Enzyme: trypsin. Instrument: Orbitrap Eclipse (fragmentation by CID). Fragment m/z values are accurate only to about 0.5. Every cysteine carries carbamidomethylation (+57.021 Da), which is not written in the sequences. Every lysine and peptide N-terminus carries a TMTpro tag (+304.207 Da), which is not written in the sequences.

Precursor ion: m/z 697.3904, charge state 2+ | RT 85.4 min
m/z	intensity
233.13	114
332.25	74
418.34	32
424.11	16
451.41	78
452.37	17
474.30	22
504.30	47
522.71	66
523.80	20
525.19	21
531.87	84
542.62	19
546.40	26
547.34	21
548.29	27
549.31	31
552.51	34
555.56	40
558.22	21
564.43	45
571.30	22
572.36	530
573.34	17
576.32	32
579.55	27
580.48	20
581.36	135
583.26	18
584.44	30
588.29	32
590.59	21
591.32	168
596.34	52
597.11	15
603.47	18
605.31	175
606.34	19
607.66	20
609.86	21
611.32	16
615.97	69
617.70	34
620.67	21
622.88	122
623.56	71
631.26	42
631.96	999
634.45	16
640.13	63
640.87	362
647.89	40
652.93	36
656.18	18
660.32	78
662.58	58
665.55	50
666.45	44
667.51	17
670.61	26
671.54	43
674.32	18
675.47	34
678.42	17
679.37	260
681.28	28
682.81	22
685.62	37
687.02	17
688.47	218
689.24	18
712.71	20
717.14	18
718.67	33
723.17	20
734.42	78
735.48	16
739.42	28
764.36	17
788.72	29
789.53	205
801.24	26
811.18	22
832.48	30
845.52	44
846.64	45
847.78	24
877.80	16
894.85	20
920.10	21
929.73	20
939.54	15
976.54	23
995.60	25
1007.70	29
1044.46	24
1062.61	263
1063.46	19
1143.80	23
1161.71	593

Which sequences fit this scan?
{"IEIEGDTVTL": "very high, 99%"}

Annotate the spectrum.
233.13 → y2
332.25 → y3
548.29 → y5
605.31 → y6
734.42 → y7
976.54 → y9
418.34 → b1
789.53 → b4
846.64 → b5
1062.61 → b7
1161.71 → b8
688.47 → prec-H2O 2+
606.34 → y6 iso1
735.48 → y7 iso1
847.78 → b5 iso1
1063.46 → b7 iso1

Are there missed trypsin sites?
No missed cleavages.